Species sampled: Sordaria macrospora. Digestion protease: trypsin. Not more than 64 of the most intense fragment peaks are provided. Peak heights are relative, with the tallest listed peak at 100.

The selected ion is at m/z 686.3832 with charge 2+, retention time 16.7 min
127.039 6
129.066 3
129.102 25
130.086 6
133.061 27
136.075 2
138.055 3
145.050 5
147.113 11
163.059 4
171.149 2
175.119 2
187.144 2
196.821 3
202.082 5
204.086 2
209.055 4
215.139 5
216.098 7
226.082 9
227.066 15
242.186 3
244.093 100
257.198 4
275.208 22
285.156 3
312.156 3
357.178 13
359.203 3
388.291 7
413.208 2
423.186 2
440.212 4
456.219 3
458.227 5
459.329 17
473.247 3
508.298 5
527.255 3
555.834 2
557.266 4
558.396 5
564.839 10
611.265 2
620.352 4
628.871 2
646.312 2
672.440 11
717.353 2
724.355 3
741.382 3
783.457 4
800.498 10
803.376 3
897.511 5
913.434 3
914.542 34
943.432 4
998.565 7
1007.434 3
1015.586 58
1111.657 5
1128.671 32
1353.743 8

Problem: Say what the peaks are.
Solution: [(129.102, "y1-H2O"), (130.086, "y1-NH3"), (147.113, "y1"), (187.144, "int(LT-CO)"), (215.139, "int(LT)"), (216.098, "a2"), (226.082, "b2-H2O"), (227.066, "b2-NH3"), (242.186, "int(IK)"), (244.093, "b2"), (257.198, "y2-H2O"), (275.208, "y2"), (285.156, "int(NVA)"), (357.178, "b3"), (388.291, "y3"), (440.212, "b4-H2O"), (456.219, "int(NQNV)"), (458.227, "b4"), (459.329, "y4"), (508.298, "y9²⁺"), (555.834, "y10-H2O²⁺"), (558.396, "y5"), (564.839, "y10²⁺"), (620.352, "y11-NH3²⁺"), (628.871, "y11²⁺"), (672.440, "y6"), (800.498, "y7"), (897.511, "y8-NH3"), (913.434, "b8"), (914.542, "y8"), (998.565, "y9-NH3"), (1015.586, "y9"), (1111.657, "y10-NH3"), (1128.671, "y10")]

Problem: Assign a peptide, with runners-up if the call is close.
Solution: DQLTNQNVAIKK
Match confidence: 99%

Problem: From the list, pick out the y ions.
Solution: y1, y2, y3, y4, y5, y6, y7, y8, y9, y10 and y11.

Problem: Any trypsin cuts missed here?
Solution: The chain stayed uncut after K11, which makes 1.

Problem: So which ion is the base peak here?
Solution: That's b2 at m/z 244.093, in other words the first 2 residues (DQ), charge 1+.